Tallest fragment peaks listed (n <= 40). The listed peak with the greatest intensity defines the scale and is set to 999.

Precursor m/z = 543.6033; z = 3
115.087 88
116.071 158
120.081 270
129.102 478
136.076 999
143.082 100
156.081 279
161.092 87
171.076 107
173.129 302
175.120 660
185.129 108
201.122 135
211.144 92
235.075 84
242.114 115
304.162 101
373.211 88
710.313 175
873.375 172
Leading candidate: STALLQAAYNYEER (90%)
Modifications: none | Calculated mass: 1627.7842 Da | Precursor mass error: +2.4 ppm | Explained intensity: 61% | Bond coverage: 5 of 13 | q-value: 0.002 | Residues the ladder does not order: S1-L4, L5-A8, N10-E12
Peak annotations: imm(Y) (136.076), y1 (175.120), y5 (710.313), y6 (873.375), b3-H2O (242.114), int. AL (185.129), b2-H2O (171.076), y2 (304.162), int. AA (143.082), int. AA-CO (115.087), b4 (373.211), a2 (161.092)

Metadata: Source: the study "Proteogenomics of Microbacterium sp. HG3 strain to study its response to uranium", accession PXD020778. The analysed material came from Microbacterium sp. Experimental condition: strain: HG3. Enzymatic digestion was performed using trypsin. Data acquired on Q Exactive HF.